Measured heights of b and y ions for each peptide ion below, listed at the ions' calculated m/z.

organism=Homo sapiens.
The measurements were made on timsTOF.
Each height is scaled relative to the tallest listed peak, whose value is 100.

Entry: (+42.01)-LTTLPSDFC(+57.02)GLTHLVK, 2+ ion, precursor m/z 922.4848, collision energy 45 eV
```text
358.197 / 90% b3
471.281 / 92% b4
496.324 / 60% y4
597.372 / 65% y5
710.456 / 47% y6
767.477 / 75% y7
770.393 / 100% b7
927.508 / 71% y8
1074.576 / 88% y9
1189.603 / 63% y10
1276.635 / 73% y11
1373.688 / 51% y12
1587.820 / 23% y14
```

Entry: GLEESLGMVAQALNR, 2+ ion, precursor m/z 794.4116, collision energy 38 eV
```text
289.162 / 32% y2
300.155 / 39% b3
402.246 / 46% y3
429.198 / 31% b4
473.283 / 78% y4
516.230 / 28% b5
601.342 / 54% y5
629.314 / 19% b6
672.379 / 100% y6
686.336 / 19% b7
771.447 / 44% y7
817.376 / 51% b8
902.488 / 28% y8
916.444 / 22% b9
959.509 / 84% y9
987.482 / 19% b10
1072.593 / 28% y10
1115.540 / 13% b11
1159.625 / 37% y11
1186.577 / 12% b12
1288.668 / 34% y12
1299.661 / 16% b13
1417.710 / 30% y13
```

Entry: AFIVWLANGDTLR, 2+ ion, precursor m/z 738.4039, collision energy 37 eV
```text
219.113 / 15% b2
288.203 / 27% y2
332.197 / 75% b3
389.251 / 24% y3
431.265 / 60% b4
504.278 / 20% y4
561.299 / 18% y5
617.345 / 71% b5
675.342 / 50% y6
730.429 / 23% b6
746.379 / 89% y7
801.466 / 24% b7
859.463 / 100% y8
915.509 / 12% b8
972.530 / 17% b9
1045.542 / 79% y9
1144.611 / 34% y10
1188.605 / 8% b11
1257.695 / 19% y11
```

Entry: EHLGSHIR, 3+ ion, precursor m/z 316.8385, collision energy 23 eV
```text
256.651 / 68% y4++
267.109 / 46% b2
285.161 / 100% y5++
288.203 / 49% y2
410.233 / 40% y7++
425.262 / 80% y3
437.214 / 49% b4
512.294 / 81% y4
569.315 / 56% y5
682.399 / 39% y6
```

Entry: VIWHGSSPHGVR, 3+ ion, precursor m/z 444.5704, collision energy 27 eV
```text
399.239 / 50% b3
467.236 / 51% y9++
536.298 / 16% b4
560.276 / 79% y10++
616.818 / 100% y11++
933.465 / 41% y9
1119.544 / 21% y10
```

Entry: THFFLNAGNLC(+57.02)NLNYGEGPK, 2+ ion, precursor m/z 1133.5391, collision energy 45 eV
```text
386.182 / 72% b3
487.251 / 100% y5
760.378 / 27% b6
831.415 / 38% b7
1002.479 / 51% b9
1151.515 / 35% y10
1378.642 / 29% y12
```

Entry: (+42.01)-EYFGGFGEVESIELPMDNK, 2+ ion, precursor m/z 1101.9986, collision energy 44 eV
```text
335.124 / 50% b2
376.183 / 27% y3
482.192 / 18% b3
539.214 / 18% b4
596.235 / 35% b5
604.276 / 100% y5
717.360 / 43% y6
743.304 / 19% b6
800.325 / 18% b7
846.403 / 40% y7
929.368 / 16% b8
1028.436 / 47% b9
1046.519 / 23% y9
1157.479 / 12% b10
1175.561 / 25% y10
1244.511 / 17% b11
1274.630 / 14% y11
1403.672 / 13% y12
1460.694 / 13% y13
1486.637 / 14% b13
1599.721 / 34% b14
1607.762 / 20% y14
```

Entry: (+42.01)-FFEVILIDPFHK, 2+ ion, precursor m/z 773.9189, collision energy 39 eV
```text
284.172 / 12% y2
337.155 / 13% b2
431.240 / 3% y3
466.197 / 100% b3
528.293 / 32% y4
565.266 / 33% b4
643.320 / 15% y5
678.350 / 26% b5
756.404 / 21% y6
791.434 / 8% b6
869.488 / 30% y7
904.518 / 6% b7
982.572 / 28% y8
1019.545 / 4% b8
1081.641 / 5% y9
1210.683 / 7% y10
1357.751 / 6% y11
1400.725 / 3% b11
```